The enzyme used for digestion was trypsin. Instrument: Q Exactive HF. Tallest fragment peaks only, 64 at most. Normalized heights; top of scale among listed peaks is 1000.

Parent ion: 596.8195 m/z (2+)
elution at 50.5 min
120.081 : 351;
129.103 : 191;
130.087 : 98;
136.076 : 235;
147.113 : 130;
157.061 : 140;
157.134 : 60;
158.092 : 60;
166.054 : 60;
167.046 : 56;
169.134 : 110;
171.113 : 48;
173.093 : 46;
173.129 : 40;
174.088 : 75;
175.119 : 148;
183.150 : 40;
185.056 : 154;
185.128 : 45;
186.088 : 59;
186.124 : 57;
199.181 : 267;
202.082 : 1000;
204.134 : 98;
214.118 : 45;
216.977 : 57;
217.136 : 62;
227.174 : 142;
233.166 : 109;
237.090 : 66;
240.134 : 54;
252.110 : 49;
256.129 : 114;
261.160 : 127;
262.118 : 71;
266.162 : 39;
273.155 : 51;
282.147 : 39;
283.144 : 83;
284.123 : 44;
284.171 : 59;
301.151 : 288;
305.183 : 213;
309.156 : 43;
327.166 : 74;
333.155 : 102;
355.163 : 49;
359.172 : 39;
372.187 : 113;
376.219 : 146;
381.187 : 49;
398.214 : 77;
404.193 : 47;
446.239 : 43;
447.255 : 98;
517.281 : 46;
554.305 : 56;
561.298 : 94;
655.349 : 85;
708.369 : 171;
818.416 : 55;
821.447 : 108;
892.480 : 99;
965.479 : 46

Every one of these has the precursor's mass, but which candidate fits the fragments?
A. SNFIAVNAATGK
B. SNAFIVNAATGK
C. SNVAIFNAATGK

Candidate C, SNVAIFNAATGK. Looking at matched b and y ions, we get 7 for A, 7 for B and 12 for C.

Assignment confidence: 0.99
Explained peaks: 202.082 b2, 120.081 imm F, 301.151 b3, 305.183 y3, 129.103 y1-H2O, 708.369 y7, 185.056 b2-NH3, 376.219 y4, 147.113 y1, 261.160 internal IF, 372.187 b4, 233.166 internal IF-CO, 821.447 y8, 333.155 internal FNA, 892.480 y9, 204.134 y2, 447.255 y5, 130.087 y1-NH3, 561.298 y6, 283.144 b3-H2O, 174.088 a2, 262.118 internal FN, 157.134 internal AI-CO, 158.092 internal NA-CO, 186.088 internal NA, 186.124 y2-H2O, 273.155 a3, 355.163 b4-NH3, 171.113 internal VA, 404.193 internal FNAA, 173.093 internal AT, 185.128 internal AI, 214.118 internal NV, 284.123 b3-NH3, 446.239 internal AIFN